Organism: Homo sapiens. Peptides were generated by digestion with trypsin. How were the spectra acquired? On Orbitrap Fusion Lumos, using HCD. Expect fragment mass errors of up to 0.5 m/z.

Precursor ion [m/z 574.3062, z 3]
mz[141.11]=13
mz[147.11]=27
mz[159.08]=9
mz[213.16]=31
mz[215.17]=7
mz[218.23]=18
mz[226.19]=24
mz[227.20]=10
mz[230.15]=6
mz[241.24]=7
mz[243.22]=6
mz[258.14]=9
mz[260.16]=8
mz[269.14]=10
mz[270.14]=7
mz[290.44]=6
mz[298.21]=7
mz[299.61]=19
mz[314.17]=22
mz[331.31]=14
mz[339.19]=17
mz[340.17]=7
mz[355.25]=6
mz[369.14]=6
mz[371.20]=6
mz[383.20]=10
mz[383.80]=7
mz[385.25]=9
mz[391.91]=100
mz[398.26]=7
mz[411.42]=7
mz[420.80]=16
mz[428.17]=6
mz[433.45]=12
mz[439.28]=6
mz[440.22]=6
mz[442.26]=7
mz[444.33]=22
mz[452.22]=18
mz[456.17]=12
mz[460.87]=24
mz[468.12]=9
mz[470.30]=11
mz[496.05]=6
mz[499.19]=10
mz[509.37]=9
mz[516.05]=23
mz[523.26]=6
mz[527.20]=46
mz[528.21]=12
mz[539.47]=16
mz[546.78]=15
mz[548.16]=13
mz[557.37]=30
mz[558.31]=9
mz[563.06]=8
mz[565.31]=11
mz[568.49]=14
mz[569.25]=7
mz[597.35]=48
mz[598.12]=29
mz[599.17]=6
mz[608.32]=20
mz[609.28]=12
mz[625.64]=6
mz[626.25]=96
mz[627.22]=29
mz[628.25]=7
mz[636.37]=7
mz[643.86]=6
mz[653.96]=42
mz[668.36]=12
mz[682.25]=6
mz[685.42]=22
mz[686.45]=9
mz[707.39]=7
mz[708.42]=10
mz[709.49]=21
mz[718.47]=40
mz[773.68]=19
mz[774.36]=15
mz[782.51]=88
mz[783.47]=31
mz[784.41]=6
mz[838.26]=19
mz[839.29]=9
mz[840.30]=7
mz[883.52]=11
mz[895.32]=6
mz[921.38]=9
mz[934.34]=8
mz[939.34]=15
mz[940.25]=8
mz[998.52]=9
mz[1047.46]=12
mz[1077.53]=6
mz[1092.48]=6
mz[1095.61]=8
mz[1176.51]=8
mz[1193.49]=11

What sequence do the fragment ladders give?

A neutral mass of 1719.897 Da follows from the precursor at m/z 574.3062 with charge 3+.

y series, C-terminal residue first, counted from water plus a proton (19.018):
y1 147.11: +128.09 = K/Q
y2 218.23: +71.12 = A
y3 331.31: +113.08 = L/I
y4 444.33: +113.02 = L/I
y5 557.37: +113.04 = L/I
y6 685.42: +128.05 = K/Q
y7 782.51: +97.09 = P
y8 883.52: +101.01 = T
y9 998.52: +115.00 = D
y10 1095.61: +97.09 = P
Delta mass, final y ion to intact peptide (MH+): 625.29 = a gap (residues unknown)

b series (read from the N-terminus; start 1.007, a proton):
b2 159.08: +158.07 = a gap that may be A + S, or G + T (this step gives no order)
b4 456.17: +297.09 = a gap that may be C(+57.02) + H (this step gives no order)
b5 527.20: +71.03 = A
b6 626.25: +99.05 = V
b8 838.26: +212.01 = a gap that may be D + P, or L/I + V (this step gives no order)
b9 939.34: +101.08 = T

So far the sequence reads <158.07><297.09>AVPDTP(K/Q)LLLA(K/Q), with masses in place of the unread parts. Each L may be isoleucine.

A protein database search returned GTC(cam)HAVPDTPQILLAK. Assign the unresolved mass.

GT weighs 158.069, for the gap of 158.07.
C(cam)H weighs 297.090, for the gap of 297.09.
Whole peptide: calculated 1719.898 Da, measured 1719.897.

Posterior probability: 99%
Matched peaks: b2-H2O = 141.11 | y1 = 147.11 | b2 = 159.08 | y2 = 218.23 | y3 = 331.31 | y7++ = 391.91 | a4 = 428.17 | y8-H2O++ = 433.45 | y8++ = 442.26 | y4 = 444.33 | b4 = 456.17 | b9++ = 470.30 | a5 = 499.19 | b5 = 527.20 | b5 isotope = 528.21 | y10-H2O++ or y5-H2O = 539.47 | y5 = 557.37 | y5 isotope = 558.31 | p-H2O+++ = 568.49 | b6-H2O = 608.32 | b6 = 626.25 | b6 isotope = 627.22 | y6 = 685.42 | y6 isotope = 686.45 | y7 = 782.51 | y7 isotope = 783.47 | b8 = 838.26 | b8 isotope = 839.29 | y8 = 883.52 | b9-H2O = 921.38 | b9 = 939.34 | b9 isotope = 940.25 | y9 = 998.52 | y10 = 1095.61